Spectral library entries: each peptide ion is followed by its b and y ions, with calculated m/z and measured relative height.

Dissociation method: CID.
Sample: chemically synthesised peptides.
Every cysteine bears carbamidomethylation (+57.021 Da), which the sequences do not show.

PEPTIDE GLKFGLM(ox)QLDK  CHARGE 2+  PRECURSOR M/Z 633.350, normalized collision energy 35
m_z:252.1525 | relInt:2 | assignment:b(5)²⁺
m_z:262.1397 | relInt:62 | assignment:y(2)
m_z:299.2078 | relInt:67 | assignment:b(3)
m_z:325.6625 | relInt:1 | assignment:y(5)²⁺
m_z:375.2238 | relInt:43 | assignment:y(3)
m_z:382.2046 | relInt:2 | assignment:y(6)²⁺
m_z:382.2122 | relInt:2 | assignment:b(7)²⁺
m_z:446.2415 | relInt:369 | assignment:b(8)²⁺
m_z:446.2762 | relInt:369 | assignment:b(4)
m_z:484.2495 | relInt:13 | assignment:y(8)²⁺
m_z:502.7835 | relInt:5 | assignment:b(9)²⁺
m_z:503.2824 | relInt:109 | assignment:y(4)
m_z:503.2976 | relInt:109 | assignment:b(5)
m_z:548.2970 | relInt:733 | assignment:y(9)²⁺
m_z:560.2970 | relInt:22 | assignment:b(10)²⁺
m_z:604.8390 | relInt:38 | assignment:y(10)²⁺
m_z:616.3817 | relInt:192 | assignment:b(6)
m_z:650.3178 | relInt:135 | assignment:y(5)
m_z:763.4019 | relInt:134 | assignment:y(6)
m_z:763.4171 | relInt:134 | assignment:b(7)
m_z:820.4233 | relInt:679 | assignment:y(7)
m_z:891.4757 | relInt:32 | assignment:b(8)
m_z:967.4918 | relInt:999 | assignment:y(8)
m_z:1004.5598 | relInt:90 | assignment:b(9)
m_z:1095.5867 | relInt:58 | assignment:y(9)
m_z:1119.5867 | relInt:194 | assignment:b(10)

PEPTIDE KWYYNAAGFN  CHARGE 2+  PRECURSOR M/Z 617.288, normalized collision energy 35
m_z:280.1292 | relInt:129 | assignment:y(2)
m_z:315.1815 | relInt:32 | assignment:b(2)
m_z:337.1506 | relInt:205 | assignment:y(3)
m_z:408.1878 | relInt:220 | assignment:y(4)
m_z:449.2163 | relInt:28 | assignment:b(7)²⁺
m_z:478.2449 | relInt:280 | assignment:b(3)
m_z:479.2249 | relInt:209 | assignment:y(5)
m_z:551.2612 | relInt:320 | assignment:b(9)²⁺
m_z:593.2678 | relInt:229 | assignment:y(6)
m_z:641.3082 | relInt:250 | assignment:b(4)
m_z:755.3511 | relInt:165 | assignment:b(5)
m_z:756.3311 | relInt:320 | assignment:y(7)
m_z:826.3882 | relInt:336 | assignment:b(6)
m_z:897.4254 | relInt:625 | assignment:b(7)
m_z:919.3945 | relInt:108 | assignment:y(8)
m_z:954.4468 | relInt:408 | assignment:b(8)
m_z:1101.5153 | relInt:999 | assignment:b(9)
m_z:1105.4738 | relInt:16 | assignment:y(9)

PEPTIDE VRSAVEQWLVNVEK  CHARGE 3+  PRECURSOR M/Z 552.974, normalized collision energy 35
m_z:188.1155 | relInt:3 | assignment:y(3)²⁺
m_z:245.1370 | relInt:2 | assignment:y(4)²⁺
m_z:256.1768 | relInt:13 | assignment:b(2)
m_z:257.1608 | relInt:13 | assignment:b(5)²⁺
m_z:276.1554 | relInt:46 | assignment:y(2)
m_z:294.6712 | relInt:12 | assignment:y(5)²⁺
m_z:321.6821 | relInt:77 | assignment:b(6)²⁺
m_z:343.2088 | relInt:4 | assignment:b(3)
m_z:351.2133 | relInt:97 | assignment:y(6)²⁺
m_z:375.2238 | relInt:57 | assignment:y(3)
m_z:385.7114 | relInt:273 | assignment:b(7)²⁺
m_z:414.2459 | relInt:31 | assignment:b(4)
m_z:444.2529 | relInt:175 | assignment:y(7)²⁺
m_z:478.7511 | relInt:452 | assignment:b(8)²⁺
m_z:489.2667 | relInt:334 | assignment:y(4)
m_z:508.2822 | relInt:168 | assignment:y(8)²⁺
m_z:513.3143 | relInt:177 | assignment:b(5)
m_z:535.2931 | relInt:784 | assignment:b(9)²⁺
m_z:572.8035 | relInt:30 | assignment:y(9)²⁺
m_z:584.8273 | relInt:317 | assignment:b(10)²⁺
m_z:588.3351 | relInt:999 | assignment:y(5)
m_z:641.8488 | relInt:65 | assignment:b(11)²⁺
m_z:642.3569 | relInt:219 | assignment:b(6)
m_z:657.8563 | relInt:6 | assignment:y(11)²⁺
m_z:691.3830 | relInt:81 | assignment:b(12)²⁺
m_z:701.3723 | relInt:648 | assignment:y(12)²⁺
m_z:701.4192 | relInt:648 | assignment:y(6)
m_z:755.9042 | relInt:280 | assignment:b(13)²⁺
m_z:770.4155 | relInt:235 | assignment:b(7)
m_z:887.4985 | relInt:317 | assignment:y(7)
m_z:956.4948 | relInt:96 | assignment:b(8)
m_z:1015.5571 | relInt:23 | assignment:y(8)
m_z:1069.5789 | relInt:13 | assignment:b(9)
m_z:1144.5997 | relInt:1 | assignment:y(9)
m_z:1168.6473 | relInt:2 | assignment:b(10)
m_z:1282.6902 | relInt:2 | assignment:b(11)

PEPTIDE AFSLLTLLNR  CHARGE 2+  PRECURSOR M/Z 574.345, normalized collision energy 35
m_z:175.1190 | relInt:24 | assignment:y(1)
m_z:219.1128 | relInt:73 | assignment:b(2)
m_z:289.1619 | relInt:409 | assignment:y(2)
m_z:306.1448 | relInt:73 | assignment:b(3)
m_z:365.2345 | relInt:4 | assignment:y(6)²⁺
m_z:402.2459 | relInt:707 | assignment:y(3)
m_z:419.2289 | relInt:101 | assignment:b(4)
m_z:421.7766 | relInt:7 | assignment:y(7)²⁺
m_z:465.2926 | relInt:76 | assignment:y(8)²⁺
m_z:515.3300 | relInt:417 | assignment:y(4)
m_z:532.3130 | relInt:419 | assignment:b(5)
m_z:538.8268 | relInt:15 | assignment:y(9)²⁺
m_z:616.3777 | relInt:999 | assignment:y(5)
m_z:633.3607 | relInt:199 | assignment:b(6)
m_z:729.4617 | relInt:590 | assignment:y(6)
m_z:746.4447 | relInt:273 | assignment:b(7)
m_z:842.5458 | relInt:154 | assignment:y(7)
m_z:859.5287 | relInt:287 | assignment:b(8)
m_z:929.5778 | relInt:297 | assignment:y(8)
m_z:973.5717 | relInt:45 | assignment:b(9)